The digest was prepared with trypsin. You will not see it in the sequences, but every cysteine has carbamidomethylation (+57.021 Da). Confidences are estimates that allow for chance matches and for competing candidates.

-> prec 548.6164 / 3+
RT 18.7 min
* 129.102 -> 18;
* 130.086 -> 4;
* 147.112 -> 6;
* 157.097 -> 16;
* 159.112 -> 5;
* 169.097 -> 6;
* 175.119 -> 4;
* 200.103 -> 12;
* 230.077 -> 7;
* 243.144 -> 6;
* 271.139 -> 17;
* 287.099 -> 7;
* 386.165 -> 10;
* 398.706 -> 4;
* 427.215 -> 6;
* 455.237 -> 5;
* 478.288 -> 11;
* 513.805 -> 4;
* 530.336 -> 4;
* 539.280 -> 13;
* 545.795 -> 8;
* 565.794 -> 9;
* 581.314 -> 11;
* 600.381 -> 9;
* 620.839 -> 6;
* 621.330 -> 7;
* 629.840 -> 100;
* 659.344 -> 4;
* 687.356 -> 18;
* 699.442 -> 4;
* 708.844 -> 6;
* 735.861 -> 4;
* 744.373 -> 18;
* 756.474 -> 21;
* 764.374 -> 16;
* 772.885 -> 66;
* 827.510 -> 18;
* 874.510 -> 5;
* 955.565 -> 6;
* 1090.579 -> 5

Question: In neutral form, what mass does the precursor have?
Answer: The calculation (m/z − 1.00728) × 3 returns 1642.827 Da.

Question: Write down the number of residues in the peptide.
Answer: Its length is 15 residues.

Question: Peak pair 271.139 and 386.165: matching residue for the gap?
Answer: They sit 115.026 apart, and that matches aspartate (D) (residue mass 115.027).

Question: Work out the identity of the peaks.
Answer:
  129.102 a2
  130.086 y1-NH3
  147.112 y1
  157.097 b2
  169.097 PA internal
  230.077 ND internal
  243.144 a3
  271.139 b3
  287.099 GND internal
  386.165 b4
  530.336 y4
  545.795 y9++
  581.314 y10++
  620.839 y11-H2O++
  621.330 y11-NH3++
  629.840 y11++
  687.356 y12++
  735.861 y13-NH3++
  744.373 y13++
  764.374 y14-NH3++
  772.885 y14++
  874.510 y7
  1090.579 y9

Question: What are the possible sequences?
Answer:
  VGNDPASEESKNLRK (99%)

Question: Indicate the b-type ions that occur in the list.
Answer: b2, b3 and b4.

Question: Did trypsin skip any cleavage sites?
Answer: 2: after K11 and R14.

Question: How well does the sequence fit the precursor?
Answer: m/z calculated: 548.6164. Resulting error: -0.1 ppm.